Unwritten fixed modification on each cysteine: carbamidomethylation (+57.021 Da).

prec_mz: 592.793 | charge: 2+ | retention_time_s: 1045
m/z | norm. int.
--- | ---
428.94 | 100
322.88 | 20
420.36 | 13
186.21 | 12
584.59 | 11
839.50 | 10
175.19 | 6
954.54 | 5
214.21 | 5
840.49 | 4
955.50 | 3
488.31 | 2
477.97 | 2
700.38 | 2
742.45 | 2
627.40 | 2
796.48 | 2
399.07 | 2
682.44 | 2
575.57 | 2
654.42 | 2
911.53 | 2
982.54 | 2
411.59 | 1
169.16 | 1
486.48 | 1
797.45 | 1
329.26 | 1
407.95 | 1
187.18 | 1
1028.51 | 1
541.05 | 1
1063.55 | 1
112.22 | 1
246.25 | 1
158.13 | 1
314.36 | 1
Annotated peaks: 175.19 y1 +R; 488.31 y4 +QNA; 322.88 y5++ +R; 428.94 y7++ +PD; 214.21 b2 +NV; 742.45 y6-NH3; 839.50 y7-NH3; 954.54 y8-NH3; 186.21 a2; 840.49 y7-NH3 13C; 955.50 y8-NH3 13C
Plausible peptides:
- NVDPDRQNAR 99%
Modifications: none
Intensity explained: 73%
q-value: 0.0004
Taxon: Trypanosoma brucei

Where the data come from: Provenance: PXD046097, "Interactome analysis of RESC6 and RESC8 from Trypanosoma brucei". The sample was taken from Trypanosoma brucei. Conditions of this sample: strain: procyclic form 29-13; material: mitochondrial extract; extract: streptavidin pulldown of biotinylated proteins; genotype: RESC8-TurboID, RESC14 RNAi. The digestion used trypsin. The instrument was Orbitrap Fusion Lumos, and the fragmentation method was HCD. MS2 resolution: low (0.5 m/z tolerance).